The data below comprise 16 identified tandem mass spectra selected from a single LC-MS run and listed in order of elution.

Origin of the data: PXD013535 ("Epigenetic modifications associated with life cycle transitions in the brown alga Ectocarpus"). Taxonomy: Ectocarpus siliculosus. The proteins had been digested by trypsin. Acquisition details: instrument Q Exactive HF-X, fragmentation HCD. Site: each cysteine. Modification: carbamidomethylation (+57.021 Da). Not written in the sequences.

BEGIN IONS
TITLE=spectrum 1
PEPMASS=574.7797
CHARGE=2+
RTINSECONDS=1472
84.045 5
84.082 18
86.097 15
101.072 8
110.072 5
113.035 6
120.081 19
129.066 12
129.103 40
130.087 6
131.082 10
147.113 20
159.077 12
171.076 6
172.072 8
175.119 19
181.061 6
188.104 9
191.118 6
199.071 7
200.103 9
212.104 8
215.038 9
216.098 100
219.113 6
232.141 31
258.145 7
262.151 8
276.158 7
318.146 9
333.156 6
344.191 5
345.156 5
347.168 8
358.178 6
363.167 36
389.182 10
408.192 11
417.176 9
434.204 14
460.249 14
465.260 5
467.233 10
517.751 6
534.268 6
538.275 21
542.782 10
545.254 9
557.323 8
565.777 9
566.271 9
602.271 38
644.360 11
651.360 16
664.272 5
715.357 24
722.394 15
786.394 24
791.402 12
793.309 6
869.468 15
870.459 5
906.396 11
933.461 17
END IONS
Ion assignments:
y1	147.113
y3	408.192
y4	545.254
y5	602.271
y6	715.357
y6++	358.178
y7	786.394
y8	933.461
y8++	467.233
b2	216.098
b3	363.167
b4	434.204
y1-H2O	129.103
y1-NH3	130.087
y3-CH4SO	344.191
y5-CH4SO	538.275
y6-CH4SO	651.360
y7-CH4SO	722.394
y8-CH4SO	869.468
b2-NH3	199.071
b3-H2O	345.156
b4-NH3	417.176
a2	188.104
precursor-CH4SO++	542.782
precursor-H2O++	565.777
precursor-NH3++	566.271
internal-FA-CO	191.118
internal-FA	219.113
internal-NFA	333.156
Imm-K-NH3	84.082
Imm-L/I	86.097
Imm-H	110.072
Imm-F	120.081
Top candidate: TNFAIGHNM[+15.9949]K
Est. probability: 99%
Not ruled out: none close

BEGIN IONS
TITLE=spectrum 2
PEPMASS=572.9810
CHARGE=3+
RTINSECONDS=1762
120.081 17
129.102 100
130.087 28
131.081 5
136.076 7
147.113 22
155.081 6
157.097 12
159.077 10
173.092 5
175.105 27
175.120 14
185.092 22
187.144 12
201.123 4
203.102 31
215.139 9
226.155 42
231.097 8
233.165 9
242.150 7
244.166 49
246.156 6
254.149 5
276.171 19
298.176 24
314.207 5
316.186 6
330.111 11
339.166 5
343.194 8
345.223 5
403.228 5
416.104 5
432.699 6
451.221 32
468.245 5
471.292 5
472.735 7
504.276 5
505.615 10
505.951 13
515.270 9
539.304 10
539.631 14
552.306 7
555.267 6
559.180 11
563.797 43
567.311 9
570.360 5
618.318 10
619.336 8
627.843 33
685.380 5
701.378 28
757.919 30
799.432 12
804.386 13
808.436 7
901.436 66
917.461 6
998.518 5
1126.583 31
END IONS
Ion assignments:
y1	175.120
y3	403.228
y4	504.276
y5	618.318
y7	804.386
y8	901.436
y8++	451.221
y9++	515.270
y10	1126.583
y10++	563.797
y11++	627.843
y12++	701.378
y13++	757.919
y13+++	505.615
y14++	808.436
b2	203.102
b3	316.186
y11-NH3++	619.336
y14-H2O++	799.432
b2-H2O	185.092
b3-H2O	298.176
a2	175.105
internal-PG	155.081
internal-TL-CO	187.144
internal-TV	201.123
internal-TL	215.139
internal-KP	226.155
internal-FK	276.171
Imm-F	120.081
y13+++ isotope	505.951
Top candidate: TTLFKPKPGENTVER
Est. probability: 99%
Not ruled out: none close

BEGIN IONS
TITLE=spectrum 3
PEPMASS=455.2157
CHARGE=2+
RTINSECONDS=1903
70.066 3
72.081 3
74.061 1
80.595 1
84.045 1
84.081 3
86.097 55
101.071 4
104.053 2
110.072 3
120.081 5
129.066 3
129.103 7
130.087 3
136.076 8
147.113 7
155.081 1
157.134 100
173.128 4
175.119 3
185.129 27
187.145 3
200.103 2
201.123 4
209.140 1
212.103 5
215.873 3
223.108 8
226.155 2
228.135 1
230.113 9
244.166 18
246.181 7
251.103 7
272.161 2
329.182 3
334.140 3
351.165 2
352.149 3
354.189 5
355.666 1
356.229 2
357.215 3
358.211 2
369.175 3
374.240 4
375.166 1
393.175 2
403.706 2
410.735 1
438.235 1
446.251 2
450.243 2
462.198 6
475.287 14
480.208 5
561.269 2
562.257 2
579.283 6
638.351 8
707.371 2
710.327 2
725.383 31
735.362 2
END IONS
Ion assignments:
y1	175.119
y3	450.243
y4	579.283
y5	710.327
y5++	355.666
b2	129.066
b3	200.103
y4-H2O	561.269
y4-NH3	562.257
a2	101.071
Imm-E-H2O	84.045
Imm-M	104.053
Imm-F	120.081
Top candidate: AGAMEQFR
Est. probability: 90%
Not ruled out: none close

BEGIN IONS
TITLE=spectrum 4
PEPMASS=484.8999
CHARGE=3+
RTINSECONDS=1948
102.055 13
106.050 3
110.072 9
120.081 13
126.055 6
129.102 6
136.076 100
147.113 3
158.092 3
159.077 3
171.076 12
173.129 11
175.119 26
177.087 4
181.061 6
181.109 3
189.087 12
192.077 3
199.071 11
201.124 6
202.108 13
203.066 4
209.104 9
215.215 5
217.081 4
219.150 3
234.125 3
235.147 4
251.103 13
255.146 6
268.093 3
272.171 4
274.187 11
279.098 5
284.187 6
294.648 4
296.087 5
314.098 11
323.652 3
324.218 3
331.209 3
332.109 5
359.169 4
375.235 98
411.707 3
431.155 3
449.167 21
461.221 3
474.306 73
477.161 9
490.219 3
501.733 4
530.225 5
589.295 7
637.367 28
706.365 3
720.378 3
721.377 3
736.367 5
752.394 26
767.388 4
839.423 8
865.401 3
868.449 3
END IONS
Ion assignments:
y1	175.119
y5	589.295
y6	736.367
y7	865.401
y8++	501.733
y11+++	461.221
b2	209.104
b5++	294.648
b6++	359.169
b8++	490.219
y1-NH3	158.092
a2	181.109
Imm-E	102.055
Imm-H	110.072
Imm-F	120.081
Top candidate: AHLEHEFDAVER
Est. probability: 90%
Not ruled out: none close
Likely also present: ESDYVTVR [z=2] - b2 217.081, y2 274.187, b3 332.109, y3 375.235, y4 474.306, y5 637.367, y6 752.394, y7 839.423

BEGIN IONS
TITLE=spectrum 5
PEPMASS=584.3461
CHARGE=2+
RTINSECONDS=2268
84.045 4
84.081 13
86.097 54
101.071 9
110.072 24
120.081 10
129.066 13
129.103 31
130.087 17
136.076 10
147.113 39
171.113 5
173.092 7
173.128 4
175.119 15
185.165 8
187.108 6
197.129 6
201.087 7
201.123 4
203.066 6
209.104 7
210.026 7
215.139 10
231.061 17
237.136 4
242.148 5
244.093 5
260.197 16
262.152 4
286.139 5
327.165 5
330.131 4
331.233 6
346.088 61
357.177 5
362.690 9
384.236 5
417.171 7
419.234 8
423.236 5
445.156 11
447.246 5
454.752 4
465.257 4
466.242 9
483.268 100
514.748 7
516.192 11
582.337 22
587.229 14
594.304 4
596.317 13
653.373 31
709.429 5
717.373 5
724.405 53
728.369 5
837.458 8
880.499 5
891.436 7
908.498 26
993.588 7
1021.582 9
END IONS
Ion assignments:
y1	147.113
y2	260.197
y3	331.233
b3	384.236
b5	596.317
b6++	362.690
b7	837.458
b7++	419.234
b8	908.498
b8++	454.752
b9	1021.582
y1-H2O	129.103
y1-NH3	130.087
y8-H2O	880.499
a9	993.588
internal-DQL	357.177
Imm-Q-NH3	84.045
Imm-K-NH3	84.081
Imm-L/I	86.097
Imm-Q	101.071
Top candidate: RLNPDQLAIK
Est. probability: 99%
Not ruled out: none close
Likely also present: DDDVAAVPPGGR [z=2] - y1 175.119, b2 231.061, b3 346.088, b4 445.156, y5 483.268, b5 516.192, y6 582.337, b6 587.229, y7 653.373

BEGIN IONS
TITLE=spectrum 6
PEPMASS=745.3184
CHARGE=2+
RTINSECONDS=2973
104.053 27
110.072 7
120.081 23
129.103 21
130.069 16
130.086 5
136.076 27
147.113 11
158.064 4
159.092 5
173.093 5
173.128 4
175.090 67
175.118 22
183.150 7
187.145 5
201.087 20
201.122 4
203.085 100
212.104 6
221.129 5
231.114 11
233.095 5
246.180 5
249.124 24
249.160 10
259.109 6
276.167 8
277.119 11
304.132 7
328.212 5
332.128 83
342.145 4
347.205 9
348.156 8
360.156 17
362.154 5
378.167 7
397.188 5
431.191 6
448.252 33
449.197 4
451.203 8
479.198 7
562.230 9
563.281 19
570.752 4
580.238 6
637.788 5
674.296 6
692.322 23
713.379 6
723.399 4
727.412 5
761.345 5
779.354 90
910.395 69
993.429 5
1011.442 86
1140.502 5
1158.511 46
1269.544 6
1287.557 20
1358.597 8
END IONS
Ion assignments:
y1	175.118
y2	276.167
y3	347.205
y4	448.252
y5	563.281
y6	692.322
y7	779.354
y8	910.395
y9	1011.442
y10	1158.511
y11	1287.557
y12	1358.597
b2	203.085
b3	332.128
b4	479.198
y7-H2O	761.345
y9-H2O	993.429
y10-H2O	1140.502
y10-H2O++	570.752
y11-H2O	1269.544
b5-H2O	562.230
a2	175.090
a3	304.132
a4	451.203
internal-TA	173.093
internal-AE	201.087
internal-FT-CO	221.129
internal-FT-H2O	231.114
internal-TM	233.095
internal-FT	249.124
internal-EF-H2O	259.109
internal-EF	277.119
internal-AEF	348.156
internal-EFT-H2O	360.156
internal-EFT	378.167
Imm-M	104.053
Imm-F	120.081
Top candidate: MAEFTMSEDTATR
Est. probability: 99%
Not ruled out: none close

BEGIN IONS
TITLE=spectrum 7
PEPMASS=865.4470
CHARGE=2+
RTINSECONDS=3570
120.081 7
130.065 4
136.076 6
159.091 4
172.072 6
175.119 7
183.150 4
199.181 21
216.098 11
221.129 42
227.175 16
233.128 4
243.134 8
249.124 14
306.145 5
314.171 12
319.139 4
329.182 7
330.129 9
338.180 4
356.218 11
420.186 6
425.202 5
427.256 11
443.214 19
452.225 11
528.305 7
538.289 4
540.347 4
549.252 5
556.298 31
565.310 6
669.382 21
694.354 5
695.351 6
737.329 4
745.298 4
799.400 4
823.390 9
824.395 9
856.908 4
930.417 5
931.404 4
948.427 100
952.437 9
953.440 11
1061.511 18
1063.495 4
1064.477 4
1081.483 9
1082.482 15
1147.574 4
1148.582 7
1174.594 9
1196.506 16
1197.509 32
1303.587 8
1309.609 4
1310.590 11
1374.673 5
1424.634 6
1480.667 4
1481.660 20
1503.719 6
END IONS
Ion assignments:
y5	549.252
y7	737.329
y9	948.427
y10	1061.511
y11	1174.594
y13	1374.673
y14	1503.719
b2	227.175
b3	356.218
b4	427.256
b5	556.298
b6	669.382
y9-H2O	930.417
y9-NH3	931.404
b5-H2O	538.289
a2	199.181
a5	528.305
internal-IEA	314.171
internal-EAE	330.129
internal-IEAE	443.214
Top candidate: IIEAELIPNSTSEEGK
Est. probability: 99%
Not ruled out: none close
Likely also present: TFGNLDEEEEINYR [z=2] - y1 175.119, b2 249.124, b3 306.145, y2 338.180, b4 420.186, y3 452.225, y4 565.310, y5 694.354, y6 823.390, y7 952.437, y8 1081.483, y9 1196.506

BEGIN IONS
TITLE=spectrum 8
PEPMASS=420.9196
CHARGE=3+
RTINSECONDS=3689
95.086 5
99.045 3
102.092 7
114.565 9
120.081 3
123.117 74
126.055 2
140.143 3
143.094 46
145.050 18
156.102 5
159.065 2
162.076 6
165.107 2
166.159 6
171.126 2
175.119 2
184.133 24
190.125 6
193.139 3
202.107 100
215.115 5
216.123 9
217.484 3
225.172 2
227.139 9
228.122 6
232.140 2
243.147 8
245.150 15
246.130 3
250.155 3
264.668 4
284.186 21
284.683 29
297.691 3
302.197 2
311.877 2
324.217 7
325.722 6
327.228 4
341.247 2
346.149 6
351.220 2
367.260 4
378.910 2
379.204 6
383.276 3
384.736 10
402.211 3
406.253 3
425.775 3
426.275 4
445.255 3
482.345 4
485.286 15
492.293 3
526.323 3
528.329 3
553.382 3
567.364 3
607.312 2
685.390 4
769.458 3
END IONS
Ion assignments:
y1	175.119
y2	232.140
y4	492.293
b3	383.276
b4	482.345
b5	553.382
b7	769.458
y2-NH3	215.115
Imm-F	120.081
Top candidate: RILVATDLFGR
Est. probability: 90%
Not ruled out: none close

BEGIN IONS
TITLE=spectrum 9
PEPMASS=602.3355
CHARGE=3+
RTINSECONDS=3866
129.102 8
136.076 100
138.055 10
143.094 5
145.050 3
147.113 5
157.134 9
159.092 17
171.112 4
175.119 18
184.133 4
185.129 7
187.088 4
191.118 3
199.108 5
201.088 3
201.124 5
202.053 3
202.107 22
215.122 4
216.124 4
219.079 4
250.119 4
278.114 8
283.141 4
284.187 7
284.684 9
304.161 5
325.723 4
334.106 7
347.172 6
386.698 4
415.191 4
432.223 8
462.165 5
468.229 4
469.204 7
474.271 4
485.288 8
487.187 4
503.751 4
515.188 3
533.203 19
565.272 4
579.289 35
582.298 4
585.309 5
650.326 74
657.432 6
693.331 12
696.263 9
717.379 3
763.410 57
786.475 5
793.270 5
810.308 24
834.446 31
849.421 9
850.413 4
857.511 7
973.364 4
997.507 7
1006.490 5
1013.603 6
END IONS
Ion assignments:
y1	147.113
y7	657.432
y8	786.475
y9	857.511
y11	1013.603
b5	565.272
b5++	283.141
b6	693.331
b6++	347.172
b8	849.421
y1-H2O	129.102
y2-NH3	201.124
Top candidate: AHEINQVGVAEAAAILAK
Est. probability: 90%
Not ruled out: none close
Likely also present: AM[+15.9949]DAGAYNYAIAFQER [z=3] - y1 175.119, b2 219.079, y2 304.161, b3 334.106, y3 432.223, b5 462.165, b6 533.203, y4 579.289, y5 650.326, b7 696.263, y6 763.410, b8 810.308, y7 834.446, y8 997.507

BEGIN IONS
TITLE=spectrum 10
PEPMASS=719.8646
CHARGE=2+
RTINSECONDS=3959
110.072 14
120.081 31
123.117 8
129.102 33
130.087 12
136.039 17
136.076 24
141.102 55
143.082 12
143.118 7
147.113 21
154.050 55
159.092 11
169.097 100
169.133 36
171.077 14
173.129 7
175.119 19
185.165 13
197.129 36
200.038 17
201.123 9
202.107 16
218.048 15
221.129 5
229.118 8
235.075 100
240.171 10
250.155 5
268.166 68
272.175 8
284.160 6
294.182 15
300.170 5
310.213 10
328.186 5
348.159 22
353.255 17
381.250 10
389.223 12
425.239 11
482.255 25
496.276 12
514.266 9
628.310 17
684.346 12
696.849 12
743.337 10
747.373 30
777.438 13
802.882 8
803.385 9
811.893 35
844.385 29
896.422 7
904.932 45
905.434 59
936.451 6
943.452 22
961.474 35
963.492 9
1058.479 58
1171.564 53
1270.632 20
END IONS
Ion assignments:
y1	147.113
y2	294.182
y4	514.266
y5	628.310
y6	743.337
y7	844.385
y8	943.452
y9	1058.479
y10	1171.564
y11	1270.632
y12++	684.346
b2	169.097
b3	268.166
b4	381.250
b5	496.276
y1-H2O	129.102
y1-NH3	130.087
b3-H2O	250.155
a2	141.102
a3	240.171
a4	353.255
internal-PV-CO	169.133
internal-VT-CO	173.129
internal-PV	197.129
internal-VT	201.123
internal-ID	229.118
internal-PVI	310.213
internal-VID	328.186
internal-PVID	425.239
Imm-F	120.081
Imm-Y	136.076
Top candidate: APVIDVTDNGYFK
Est. probability: 99%
Not ruled out: none close

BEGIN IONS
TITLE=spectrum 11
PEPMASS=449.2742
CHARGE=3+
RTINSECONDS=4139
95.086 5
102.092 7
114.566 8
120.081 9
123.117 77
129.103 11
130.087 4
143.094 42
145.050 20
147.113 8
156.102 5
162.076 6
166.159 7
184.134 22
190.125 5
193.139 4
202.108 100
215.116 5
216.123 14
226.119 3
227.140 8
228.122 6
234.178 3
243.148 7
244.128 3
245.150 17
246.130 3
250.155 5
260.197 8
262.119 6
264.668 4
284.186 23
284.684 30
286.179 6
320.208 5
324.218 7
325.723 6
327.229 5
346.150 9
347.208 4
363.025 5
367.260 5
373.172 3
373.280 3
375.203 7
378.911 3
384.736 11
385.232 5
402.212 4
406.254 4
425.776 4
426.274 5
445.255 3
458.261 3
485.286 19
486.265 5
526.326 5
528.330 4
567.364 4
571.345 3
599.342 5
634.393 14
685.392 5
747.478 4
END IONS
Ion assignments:
y1	147.113
y2	260.197
y3	373.280
y6	634.393
y7	747.478
b5	599.342
y1-H2O	129.103
y1-NH3	130.087
a5	571.345
Imm-F	120.081
Top candidate: IDKELLGGFIIK
Est. probability: 90%
Not ruled out: none close

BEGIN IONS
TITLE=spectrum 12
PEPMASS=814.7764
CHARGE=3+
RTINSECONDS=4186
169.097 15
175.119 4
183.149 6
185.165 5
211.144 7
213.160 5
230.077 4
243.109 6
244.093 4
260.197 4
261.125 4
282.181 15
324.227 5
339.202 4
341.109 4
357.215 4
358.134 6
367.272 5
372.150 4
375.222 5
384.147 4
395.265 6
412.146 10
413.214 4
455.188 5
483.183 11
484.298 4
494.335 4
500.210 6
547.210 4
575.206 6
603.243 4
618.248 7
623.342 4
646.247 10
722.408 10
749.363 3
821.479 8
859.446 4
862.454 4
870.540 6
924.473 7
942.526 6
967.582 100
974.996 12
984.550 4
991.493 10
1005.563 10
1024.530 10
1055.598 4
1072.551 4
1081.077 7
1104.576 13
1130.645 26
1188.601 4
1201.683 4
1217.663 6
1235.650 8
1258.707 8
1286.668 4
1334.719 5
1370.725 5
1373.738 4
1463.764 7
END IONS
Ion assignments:
y3	375.222
y8	1005.563
y10	1235.650
y11	1334.719
y12	1463.764
y16++	924.473
y17++	974.996
y18++	1024.530
y19++	1081.077
b2	169.097
b3	282.181
b4	395.265
b5	494.335
y3-H2O	357.215
y19-NH3++	1072.551
a4	367.272
internal-PII	324.227
Top candidate: APIIVTGNNVEVTEPLKEYVEK
Est. probability: 90%
Not ruled out: none close

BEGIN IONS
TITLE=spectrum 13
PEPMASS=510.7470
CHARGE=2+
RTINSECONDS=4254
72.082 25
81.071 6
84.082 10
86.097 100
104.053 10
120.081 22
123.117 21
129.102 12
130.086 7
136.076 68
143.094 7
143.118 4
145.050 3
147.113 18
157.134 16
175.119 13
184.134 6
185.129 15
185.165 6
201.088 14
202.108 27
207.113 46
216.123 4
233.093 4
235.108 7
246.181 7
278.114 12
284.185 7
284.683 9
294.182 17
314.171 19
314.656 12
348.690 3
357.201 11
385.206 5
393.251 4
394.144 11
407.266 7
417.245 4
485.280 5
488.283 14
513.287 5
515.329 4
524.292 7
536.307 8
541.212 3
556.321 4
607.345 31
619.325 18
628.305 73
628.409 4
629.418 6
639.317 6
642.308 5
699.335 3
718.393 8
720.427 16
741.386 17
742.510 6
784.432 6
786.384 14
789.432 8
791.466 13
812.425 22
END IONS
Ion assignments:
y1	147.113
y2	246.181
y3	393.251
y4	524.292
y5	639.317
y6	786.384
b2	235.108
y1-H2O	129.102
y1-NH3	130.086
a2	207.113
internal-FDM	394.144
internal-FDMF	541.212
Imm-V	72.082
Imm-K-NH3	84.082
Imm-M	104.053
Imm-F	120.081
Imm-Y	136.076
Top candidate: AYFDMFVK
Est. probability: 99%
Not ruled out: none close
Likely also present: IAEEAGAVAVMALER [z=3] - y1 175.119, b2 185.129, b3 314.171, y3 417.245, y4 488.283, y5 619.325, b7 642.308, y6 718.393, y7 789.432

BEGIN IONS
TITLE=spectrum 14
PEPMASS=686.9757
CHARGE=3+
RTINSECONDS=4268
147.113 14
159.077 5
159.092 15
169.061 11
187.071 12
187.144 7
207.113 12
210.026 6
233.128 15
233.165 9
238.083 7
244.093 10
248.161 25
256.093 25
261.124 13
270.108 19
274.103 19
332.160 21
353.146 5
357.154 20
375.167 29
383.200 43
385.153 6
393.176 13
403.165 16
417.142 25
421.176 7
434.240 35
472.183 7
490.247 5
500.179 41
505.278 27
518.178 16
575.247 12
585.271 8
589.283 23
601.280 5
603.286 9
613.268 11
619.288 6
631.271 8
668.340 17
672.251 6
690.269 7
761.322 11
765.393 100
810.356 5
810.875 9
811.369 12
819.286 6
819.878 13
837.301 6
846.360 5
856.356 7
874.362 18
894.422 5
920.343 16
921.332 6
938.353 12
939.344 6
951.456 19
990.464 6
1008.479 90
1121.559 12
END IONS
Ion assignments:
y1	147.113
y2	248.161
y3	434.240
y4	505.278
y5	668.340
y6	765.393
y6++	383.200
y8	951.456
y9	1008.479
y10	1121.559
y15++	819.878
b2	187.071
b3	274.103
b4	421.176
b6	575.247
b7	690.269
b8	837.301
b9	938.353
y9-H2O	990.464
y15-H2O++	810.875
y15-NH3++	811.369
b2-H2O	169.061
b3-H2O	256.093
b4-H2O	403.165
b9-CH4SO	874.362
b9-H2O	920.343
a2	159.077
a4	393.176
internal-PY-CO	233.128
internal-GGE	244.093
internal-PY	261.124
internal-PGD	270.108
internal-SFP	332.160
internal-PGDM[+15.9949]	417.142
internal-PYAWT	619.288
internal-PGDM[+15.9949]TL	631.271
Imm-W	159.092
Top candidate: EGSFPGDM[+15.9949]TLGGEPYAWTK
Est. probability: 99%
Not ruled out: none close

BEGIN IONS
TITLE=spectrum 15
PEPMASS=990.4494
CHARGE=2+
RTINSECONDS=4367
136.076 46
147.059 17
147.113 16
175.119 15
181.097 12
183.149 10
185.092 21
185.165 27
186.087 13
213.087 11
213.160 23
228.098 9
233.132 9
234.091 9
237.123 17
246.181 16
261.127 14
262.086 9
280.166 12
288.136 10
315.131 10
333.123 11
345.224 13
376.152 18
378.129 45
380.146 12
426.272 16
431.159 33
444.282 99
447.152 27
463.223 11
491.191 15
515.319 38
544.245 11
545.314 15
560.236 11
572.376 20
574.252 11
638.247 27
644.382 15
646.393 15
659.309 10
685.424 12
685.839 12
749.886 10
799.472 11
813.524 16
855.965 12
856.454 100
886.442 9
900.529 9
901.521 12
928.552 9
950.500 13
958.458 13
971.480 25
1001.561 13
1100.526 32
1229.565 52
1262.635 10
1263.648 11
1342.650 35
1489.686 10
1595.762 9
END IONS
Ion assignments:
y1	175.119
y3	345.224
y8	856.454
y9	971.480
y10	1100.526
y11	1229.565
y12	1342.650
y13	1489.686
b3	378.129
b5	638.247
b5-CH4SO	574.252
internal-DLM[+15.9949]	376.152
Top candidate: FDDLM[+15.9949]IEEDPDVAEAVR
Est. probability: 99%
Not ruled out: none close

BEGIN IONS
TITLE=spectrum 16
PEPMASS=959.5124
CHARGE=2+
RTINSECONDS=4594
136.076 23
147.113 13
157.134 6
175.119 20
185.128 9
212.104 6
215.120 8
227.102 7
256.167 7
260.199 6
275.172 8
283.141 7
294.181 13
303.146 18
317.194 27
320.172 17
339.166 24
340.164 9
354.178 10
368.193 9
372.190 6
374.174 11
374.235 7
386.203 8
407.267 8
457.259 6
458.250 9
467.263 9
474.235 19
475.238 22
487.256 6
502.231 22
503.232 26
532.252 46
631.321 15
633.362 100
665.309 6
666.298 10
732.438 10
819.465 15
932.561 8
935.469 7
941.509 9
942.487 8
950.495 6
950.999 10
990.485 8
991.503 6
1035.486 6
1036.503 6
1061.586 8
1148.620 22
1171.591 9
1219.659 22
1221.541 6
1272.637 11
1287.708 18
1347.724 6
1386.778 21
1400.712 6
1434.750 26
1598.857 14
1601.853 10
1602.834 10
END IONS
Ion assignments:
y1	175.119
y3	317.194
y13	1287.708
y14	1386.778
y16	1598.857
b2	320.172
b4	532.252
b5	631.321
y10-NH3++	474.235
b2-NH3	303.146
precursor-NH3++	950.999
Imm-Y	136.076
Top candidate: YRPDVPILAFTAAADAAR
Est. probability: 90%
Not ruled out: none close